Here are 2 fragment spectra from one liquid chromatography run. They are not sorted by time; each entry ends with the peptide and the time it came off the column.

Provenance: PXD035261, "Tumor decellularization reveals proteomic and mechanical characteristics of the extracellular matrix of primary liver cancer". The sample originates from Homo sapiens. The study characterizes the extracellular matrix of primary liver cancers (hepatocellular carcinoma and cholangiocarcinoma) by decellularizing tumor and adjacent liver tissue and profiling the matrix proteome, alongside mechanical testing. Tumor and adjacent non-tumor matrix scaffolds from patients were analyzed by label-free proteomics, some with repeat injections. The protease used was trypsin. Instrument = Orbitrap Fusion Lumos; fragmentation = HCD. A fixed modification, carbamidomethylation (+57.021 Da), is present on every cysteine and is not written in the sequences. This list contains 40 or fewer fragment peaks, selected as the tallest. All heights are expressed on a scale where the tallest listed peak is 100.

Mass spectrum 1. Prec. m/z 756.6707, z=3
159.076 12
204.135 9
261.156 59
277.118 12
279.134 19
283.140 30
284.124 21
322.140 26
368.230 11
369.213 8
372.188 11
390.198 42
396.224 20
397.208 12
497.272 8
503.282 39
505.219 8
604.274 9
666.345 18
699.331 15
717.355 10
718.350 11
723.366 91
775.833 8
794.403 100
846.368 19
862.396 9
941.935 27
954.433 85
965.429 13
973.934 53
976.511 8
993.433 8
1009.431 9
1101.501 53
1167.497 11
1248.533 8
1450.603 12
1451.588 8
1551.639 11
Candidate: SAYPGQITSN[Deamidated]M[Oxidation]FCAGYLEGGK (95%)
Ions assigned:
mz,ion
159.08,b2
204.14,y2
261.16,y3
283.14,internal PGQ
322.14,b3
372.19,y4-H2O
390.20,y4
396.22,internal PGQI
497.27,internal PGQIT
503.28,y5
604.27,b6
666.35,y6
717.36,b7
723.37,y7
794.40,y8
941.94,y18-CH4SO 2+
954.43,y9
965.43,y18-NH3 2+
973.93,y18 2+
1101.50,y10
1167.50,b11
1248.53,y11
1450.60,y13
1551.64,y14
RT: 77.1 min

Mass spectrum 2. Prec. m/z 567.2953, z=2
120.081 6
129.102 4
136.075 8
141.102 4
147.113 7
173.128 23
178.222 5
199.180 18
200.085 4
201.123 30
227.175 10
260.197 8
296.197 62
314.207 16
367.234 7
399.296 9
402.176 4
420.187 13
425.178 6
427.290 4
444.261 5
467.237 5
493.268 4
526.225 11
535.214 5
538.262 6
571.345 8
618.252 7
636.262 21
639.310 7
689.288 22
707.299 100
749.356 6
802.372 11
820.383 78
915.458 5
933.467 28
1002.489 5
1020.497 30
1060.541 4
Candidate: LSIIATDHTY (99%)
Ions assigned:
mz,ion
136.08,imm. Y
173.13,a2
199.18,internal II-CO
201.12,b2
227.18,internal II
296.20,b3-H2O
314.21,b3
399.30,a4
402.18,y3-H2O
420.19,y3
425.18,internal ATDH
427.29,b4
467.24,y8 2+
535.21,y4
618.25,y5-H2O
636.26,y5
689.29,y6-H2O
707.30,y6
802.37,y7-H2O
820.38,y7
915.46,y8-H2O
933.47,y8
1002.49,y9-H2O
1020.50,y9
RT: 62.5 min